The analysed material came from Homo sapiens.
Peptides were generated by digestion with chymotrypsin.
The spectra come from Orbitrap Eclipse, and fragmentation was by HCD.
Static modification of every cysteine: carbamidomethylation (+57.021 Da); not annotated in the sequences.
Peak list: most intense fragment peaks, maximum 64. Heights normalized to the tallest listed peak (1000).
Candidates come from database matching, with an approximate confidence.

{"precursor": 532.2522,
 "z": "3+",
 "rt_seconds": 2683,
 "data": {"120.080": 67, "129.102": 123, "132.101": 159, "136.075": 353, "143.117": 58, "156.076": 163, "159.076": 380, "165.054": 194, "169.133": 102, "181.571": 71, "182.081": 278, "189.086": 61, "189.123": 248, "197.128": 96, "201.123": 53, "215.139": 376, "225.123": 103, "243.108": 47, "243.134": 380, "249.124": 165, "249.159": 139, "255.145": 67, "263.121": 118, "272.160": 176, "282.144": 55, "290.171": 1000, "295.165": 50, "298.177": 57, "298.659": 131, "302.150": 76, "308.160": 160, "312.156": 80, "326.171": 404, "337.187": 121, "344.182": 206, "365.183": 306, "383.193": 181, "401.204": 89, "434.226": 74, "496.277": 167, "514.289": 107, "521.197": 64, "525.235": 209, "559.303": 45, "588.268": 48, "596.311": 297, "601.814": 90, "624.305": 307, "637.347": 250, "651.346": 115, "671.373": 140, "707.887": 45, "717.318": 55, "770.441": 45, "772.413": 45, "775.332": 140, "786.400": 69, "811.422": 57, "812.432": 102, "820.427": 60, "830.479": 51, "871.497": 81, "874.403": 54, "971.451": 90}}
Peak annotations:
120.080,imm(F)
156.076,y1
255.145,y2
263.121,b4++
525.235,b4
596.311,a5
624.305,b5
775.332,y6
820.427,b7
874.403,y7
971.451,y8
Likeliest peptide: RHACVPVDFEEVH
Confidence in the match: 0.90
Calculated monoisotopic mass: 1593.7358 Da; Explained intensity: 16%; Backbone bonds with an ion: 6 of 12; Source protein: Isocitrate dehydrogenase [NAD] subunit gamma, mitochondrial (IDH3G, P51553); Residues: 78-90; Species: Homo sapiens; Measured neutral mass: 1593.735 Da; Peptide ends: one end was not made by the enzyme